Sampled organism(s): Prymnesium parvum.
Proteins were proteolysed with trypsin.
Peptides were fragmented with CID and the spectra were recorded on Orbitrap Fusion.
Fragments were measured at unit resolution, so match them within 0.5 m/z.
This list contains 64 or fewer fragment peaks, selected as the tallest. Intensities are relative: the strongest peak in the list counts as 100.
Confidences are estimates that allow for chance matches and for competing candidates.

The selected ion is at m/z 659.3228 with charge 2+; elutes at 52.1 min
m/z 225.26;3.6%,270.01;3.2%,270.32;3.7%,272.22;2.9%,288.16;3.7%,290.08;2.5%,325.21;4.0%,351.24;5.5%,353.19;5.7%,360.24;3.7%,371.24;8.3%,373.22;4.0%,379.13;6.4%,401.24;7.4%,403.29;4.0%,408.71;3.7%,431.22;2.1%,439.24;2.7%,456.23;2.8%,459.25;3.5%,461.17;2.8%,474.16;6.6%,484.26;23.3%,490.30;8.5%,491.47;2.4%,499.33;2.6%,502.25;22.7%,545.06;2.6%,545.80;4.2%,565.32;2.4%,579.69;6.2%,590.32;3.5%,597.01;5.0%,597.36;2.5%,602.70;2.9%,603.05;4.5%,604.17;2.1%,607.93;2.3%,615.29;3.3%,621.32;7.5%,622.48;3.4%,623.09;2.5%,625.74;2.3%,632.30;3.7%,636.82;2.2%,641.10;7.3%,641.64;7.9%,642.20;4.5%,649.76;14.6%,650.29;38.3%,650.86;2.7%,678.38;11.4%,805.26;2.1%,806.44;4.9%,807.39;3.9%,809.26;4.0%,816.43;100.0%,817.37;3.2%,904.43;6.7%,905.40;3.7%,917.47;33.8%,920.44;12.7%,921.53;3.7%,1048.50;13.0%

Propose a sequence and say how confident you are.
- LGVMTPEETNAR	99%

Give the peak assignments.
816.43: y7+
650.29: precursor-H2O++
917.47: y8+
484.26: b5-H2O+
502.25: b5+
1048.50: y9+
401.24: b4+
373.22: a4+
360.24: y3+
270.32: b3+
459.25: y8++
590.32: y5+
817.37: y7+ M+1
461.17: y4+

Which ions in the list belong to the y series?
y3, y4, y5, y7, y8 and y9.

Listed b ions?
b3, b4 and b5.

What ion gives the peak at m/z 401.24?
That peak, m/z 401.24, is b4+: the first 4 residues (LGVM), charge 1+.

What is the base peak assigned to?
For m/z 816.43, the assignment is y7+: the last 7 residues (PEETNAR), charge 1+.